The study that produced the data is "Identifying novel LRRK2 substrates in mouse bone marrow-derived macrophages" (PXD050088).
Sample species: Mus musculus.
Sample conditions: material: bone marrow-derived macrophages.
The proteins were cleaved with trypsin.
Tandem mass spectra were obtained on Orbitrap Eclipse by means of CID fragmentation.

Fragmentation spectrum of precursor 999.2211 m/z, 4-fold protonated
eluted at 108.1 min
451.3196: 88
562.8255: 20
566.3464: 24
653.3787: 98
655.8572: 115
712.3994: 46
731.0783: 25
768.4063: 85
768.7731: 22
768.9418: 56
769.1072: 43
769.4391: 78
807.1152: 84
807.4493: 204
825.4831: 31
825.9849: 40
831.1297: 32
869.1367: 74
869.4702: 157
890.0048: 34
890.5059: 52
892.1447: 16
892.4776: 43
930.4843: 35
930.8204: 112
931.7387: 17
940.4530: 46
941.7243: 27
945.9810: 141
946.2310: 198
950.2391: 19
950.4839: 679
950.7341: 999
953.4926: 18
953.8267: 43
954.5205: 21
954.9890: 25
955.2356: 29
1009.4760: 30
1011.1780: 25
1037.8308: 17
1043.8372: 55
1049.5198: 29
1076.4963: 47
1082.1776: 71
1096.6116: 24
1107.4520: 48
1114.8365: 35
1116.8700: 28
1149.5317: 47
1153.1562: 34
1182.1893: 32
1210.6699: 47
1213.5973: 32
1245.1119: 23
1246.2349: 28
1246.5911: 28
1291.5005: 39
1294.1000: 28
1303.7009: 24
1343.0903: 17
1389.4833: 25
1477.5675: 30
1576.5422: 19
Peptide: (+304.21)-EK(+304.21)EEADLLLEQQRLDADS(+79.97)DS(+79.97)GDDSDK(+304.21)
Estimated probability: 0.99
Elemental formula: C141[13C]21H266N36[15N]6O69P2; Calculated monoisotopic mass: 3992.8599 Da; Precursor error: -1.1 ppm; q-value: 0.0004; Protein's organism: Mus musculus
Peak annotations: 451.3196 -> y1, 562.8255 -> b4^2, 566.3464 -> y2, 653.3787 -> y3, 655.8572 -> b6^2, 712.3994 -> b7^2, 731.0783 -> b13^3, 768.4063 -> y4, 768.7731 -> b14^3, 768.9418 -> b8^2, 769.1072 -> b14^3 13C, 769.4391 -> b14^3 13C2, 807.1152 -> b15^3, 807.4493 -> b15^3 13C, 825.4831 -> b9^2, 825.9849 -> b9^2 13C, 869.1367 -> b17^3, 869.4702 -> b17^3 13C, 890.0048 -> b10^2, 890.5059 -> b10^2 13C, 940.4530 -> y6, 1009.4760 -> y7-H3PO4, 1107.4520 -> y7, 1291.5005 -> y9-H3PO4, 1389.4833 -> y9, 1477.5675 -> y11-H3PO4